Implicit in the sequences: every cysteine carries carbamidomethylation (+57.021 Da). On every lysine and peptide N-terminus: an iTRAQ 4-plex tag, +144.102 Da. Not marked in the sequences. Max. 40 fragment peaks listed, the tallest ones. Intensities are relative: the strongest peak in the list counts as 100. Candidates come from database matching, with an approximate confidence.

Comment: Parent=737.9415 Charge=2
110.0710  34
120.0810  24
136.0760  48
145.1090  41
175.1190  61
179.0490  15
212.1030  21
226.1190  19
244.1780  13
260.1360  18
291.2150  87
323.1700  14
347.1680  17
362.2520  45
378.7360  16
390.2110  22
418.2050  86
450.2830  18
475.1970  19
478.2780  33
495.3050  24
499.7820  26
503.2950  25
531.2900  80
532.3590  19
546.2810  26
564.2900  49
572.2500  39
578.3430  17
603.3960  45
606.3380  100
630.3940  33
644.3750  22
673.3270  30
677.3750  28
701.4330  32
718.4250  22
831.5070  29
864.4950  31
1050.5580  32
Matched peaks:
m/z 291.22: y1 +K
m/z 362.25: y2 +A
m/z 532.36: y4 +GL
m/z 603.40: y5 +A
m/z 718.43: y6 +D
m/z 831.51: y7 +L
m/z 260.14: b1 +D
m/z 347.17: b2 +S
m/z 418.21: b3 +A
m/z 531.29: b4 +L
m/z 644.38: b5 +I
m/z 390.21: a3
m/z 503.30: a4
m/z 145.11: cleaved tag
Potential peptides: {"DSALILDAGLAK": "very strong, 99%"}
Mods: only the fixed ones | Molecular formula: C60[13C]6H115N15[15N]2O20 | Calculated mass: 1473.8646 Da | Precursor mass error: +2.6 ppm | Intensity explained: 41% | Bond coverage: 10 of 11 | Species: Mus musculus | Neutral mass: 1473.868 Da

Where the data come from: The biological source of the sample is Mus musculus. Proteins were cut into peptides with trypsin. Instrument | Q Exactive.